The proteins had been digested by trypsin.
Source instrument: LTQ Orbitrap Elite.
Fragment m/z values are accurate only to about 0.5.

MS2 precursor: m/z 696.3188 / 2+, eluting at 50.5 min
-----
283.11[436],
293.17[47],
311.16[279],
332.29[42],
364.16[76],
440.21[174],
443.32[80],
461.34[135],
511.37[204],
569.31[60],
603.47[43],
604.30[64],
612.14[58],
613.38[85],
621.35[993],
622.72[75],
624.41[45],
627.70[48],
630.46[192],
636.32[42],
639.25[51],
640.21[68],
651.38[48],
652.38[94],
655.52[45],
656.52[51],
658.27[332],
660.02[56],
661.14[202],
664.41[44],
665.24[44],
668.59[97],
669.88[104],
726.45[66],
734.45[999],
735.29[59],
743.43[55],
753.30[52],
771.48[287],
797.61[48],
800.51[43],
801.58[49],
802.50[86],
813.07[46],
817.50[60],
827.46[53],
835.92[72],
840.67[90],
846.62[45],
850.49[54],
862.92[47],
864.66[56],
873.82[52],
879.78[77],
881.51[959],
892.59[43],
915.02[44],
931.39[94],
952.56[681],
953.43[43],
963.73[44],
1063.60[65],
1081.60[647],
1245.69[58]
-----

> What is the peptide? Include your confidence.
FYEAFIC(cam)ENAK (secure)

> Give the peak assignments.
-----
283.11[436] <a2+>,
293.17[47] <b2-H2O+>,
311.16[279] <b2+>,
332.29[42] <y3+>,
364.16[76] <?>,
440.21[174] <b3+>,
443.32[80] <y4-H2O+>,
461.34[135] <y4+>,
511.37[204] <b4+>,
569.31[60] <?>,
603.47[43] <?>,
604.30[64] <y5-NH3+>,
612.14[58] <?>,
613.38[85] <?>,
621.35[993] <y5+>,
622.72[75] <?>,
624.41[45] <?>,
627.70[48] <?>,
630.46[192] <a5+>,
636.32[42] <?>,
639.25[51] <?>,
640.21[68] <?>,
651.38[48] <?>,
652.38[94] <?>,
655.52[45] <?>,
656.52[51] <?>,
658.27[332] <b5+>,
660.02[56] <?>,
661.14[202] <?>,
664.41[44] <?>,
665.24[44] <?>,
668.59[97] <?>,
669.88[104] <?>,
726.45[66] <?>,
734.45[999] <y6+>,
735.29[59] <y6+ isotope>,
743.43[55] <a6+>,
753.30[52] <?>,
771.48[287] <b6+>,
797.61[48] <?>,
800.51[43] <?>,
801.58[49] <?>,
802.50[86] <?>,
813.07[46] <?>,
817.50[60] <?>,
827.46[53] <?>,
835.92[72] <?>,
840.67[90] <?>,
846.62[45] <?>,
850.49[54] <?>,
862.92[47] <?>,
864.66[56] <?>,
873.82[52] <?>,
879.78[77] <?>,
881.51[959] <y7+>,
892.59[43] <?>,
915.02[44] <?>,
931.39[94] <b7+>,
952.56[681] <y8+>,
953.43[43] <y8+ isotope>,
963.73[44] <?>,
1063.60[65] <y9-H2O+>,
1081.60[647] <y9+>,
1245.69[58] <b10+>
-----

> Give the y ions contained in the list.
y3, y4, y5, y6, y7, y8 and y9.